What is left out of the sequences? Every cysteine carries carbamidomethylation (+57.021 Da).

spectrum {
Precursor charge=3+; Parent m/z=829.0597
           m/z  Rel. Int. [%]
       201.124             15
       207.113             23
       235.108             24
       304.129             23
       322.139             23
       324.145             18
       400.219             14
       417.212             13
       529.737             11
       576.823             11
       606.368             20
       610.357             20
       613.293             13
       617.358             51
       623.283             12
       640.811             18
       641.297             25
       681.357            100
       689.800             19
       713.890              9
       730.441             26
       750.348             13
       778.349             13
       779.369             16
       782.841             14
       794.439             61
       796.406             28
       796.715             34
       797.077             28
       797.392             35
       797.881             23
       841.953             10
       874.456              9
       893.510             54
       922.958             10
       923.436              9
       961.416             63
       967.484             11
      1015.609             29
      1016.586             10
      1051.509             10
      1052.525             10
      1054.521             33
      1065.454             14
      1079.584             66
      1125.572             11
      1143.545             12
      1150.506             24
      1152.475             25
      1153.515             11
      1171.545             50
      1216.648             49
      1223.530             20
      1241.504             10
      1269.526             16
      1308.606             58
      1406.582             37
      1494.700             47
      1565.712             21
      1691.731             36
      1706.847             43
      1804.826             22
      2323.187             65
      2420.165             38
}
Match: LSSESHHGGS(ph)PIHWVLPAGM(ox)SAK(+4) [moderate]; LSSES(ph)HHGGSPIHWVLPAGM(ox)SAK(+4) [very low]; LSS(ph)ESHHGGSPIHWVLPAGM(ox)SAK(+4) [very low]
The peaks do not settle the modification site.
From protein: YTH domain-containing protein 1 (YTHDC1, Q96MU7); Residues: 415-437; Taxon: Homo sapiens; Neutral mass: 2484.157 Da
Peak assignments, taking the likeliest candidate: 201.124 (b2), 324.145 (int(HW)), 529.737 (b11-98^2+), 613.293 (a6), 617.358 (y7-64), 623.283 (b6-18), 641.297 (b6), 681.357 (y7), 713.890 (y13^2+), 730.441 (y8-64), 750.348 (a7), 778.349 (b7), 794.439 (y8), 796.406 (p-98^3+), 797.392 (y14^2+), 893.510 (y9), 922.958 (y17^2+), 961.416 (b10-98), 1079.584 (y10), 1171.545 (b12-98), 1216.648 (y11), 1269.526 (b12), 1308.606 (b13-98), 1406.582 (b13), 1494.700 (b14-98), 1691.731 (b15), 1706.847 (b16-98), 1804.826 (b16)

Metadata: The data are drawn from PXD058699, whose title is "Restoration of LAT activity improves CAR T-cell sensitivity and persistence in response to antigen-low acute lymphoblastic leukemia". This sample is of Homo sapiens origin. Protein cleavage by trypsin. Instrument used: Q Exactive HF-X. Peaks come from MaxQuant's processed lists, in which most multiply charged fragments are given as 1+.